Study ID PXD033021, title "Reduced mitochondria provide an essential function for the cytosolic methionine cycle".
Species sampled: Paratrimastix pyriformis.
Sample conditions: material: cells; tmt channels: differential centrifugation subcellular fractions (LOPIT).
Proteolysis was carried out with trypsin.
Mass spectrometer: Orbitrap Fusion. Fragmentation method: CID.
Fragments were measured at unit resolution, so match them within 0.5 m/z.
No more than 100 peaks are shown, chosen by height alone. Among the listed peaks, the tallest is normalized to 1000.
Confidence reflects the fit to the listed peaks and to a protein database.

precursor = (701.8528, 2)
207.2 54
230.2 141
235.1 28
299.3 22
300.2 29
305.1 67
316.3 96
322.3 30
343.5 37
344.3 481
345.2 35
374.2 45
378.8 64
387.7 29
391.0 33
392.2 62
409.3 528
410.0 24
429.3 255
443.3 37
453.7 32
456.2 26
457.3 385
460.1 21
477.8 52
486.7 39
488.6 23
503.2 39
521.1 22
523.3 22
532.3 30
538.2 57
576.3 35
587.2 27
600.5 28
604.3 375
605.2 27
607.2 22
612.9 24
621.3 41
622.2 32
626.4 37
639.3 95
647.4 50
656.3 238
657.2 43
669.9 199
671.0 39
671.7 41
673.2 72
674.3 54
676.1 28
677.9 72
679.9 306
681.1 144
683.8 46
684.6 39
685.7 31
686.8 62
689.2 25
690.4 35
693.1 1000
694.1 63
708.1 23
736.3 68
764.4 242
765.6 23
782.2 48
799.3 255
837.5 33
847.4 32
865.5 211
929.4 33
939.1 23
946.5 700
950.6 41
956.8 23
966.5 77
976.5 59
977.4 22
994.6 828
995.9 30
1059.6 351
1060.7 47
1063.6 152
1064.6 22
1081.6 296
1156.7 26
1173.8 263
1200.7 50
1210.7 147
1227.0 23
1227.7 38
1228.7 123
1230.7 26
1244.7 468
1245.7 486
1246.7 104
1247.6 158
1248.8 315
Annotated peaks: 322.3 -> y2; 409.3 -> y3; 639.3 -> y5; 799.3 -> y6; 946.5 -> y7; 1059.6 -> y8; 344.3 -> b1; 457.3 -> b2; 604.3 -> b3; 764.4 -> b4; 865.5 -> b5; 994.6 -> b6; 1081.6 -> b7; 1228.7 -> b8; 392.2 -> y3-17; 621.3 -> y5-18; 929.4 -> y7-17; 847.4 -> b5-18; 976.5 -> b6-18; 1063.6 -> b7-18; 1210.7 -> b8-18; 316.3 -> a1; 429.3 -> a2; 837.5 -> a5; 966.5 -> a6; 693.1 -> precursor-18(2+); 605.2 -> b3 13C; 765.6 -> b4 13C; 977.4 -> b6-18 13C; 1060.7 -> y8 13C
Sequence: [+229.1629]-NIFC[+57.0215]TESFR
Match confidence: 99%
Monoisotopic mass: 1401.6914 Da
Explained intensity: 58%
Bonds covered: 8 of 8
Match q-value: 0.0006
Peptide ends: one end was not made by the enzyme
Order not shown by the fragments: none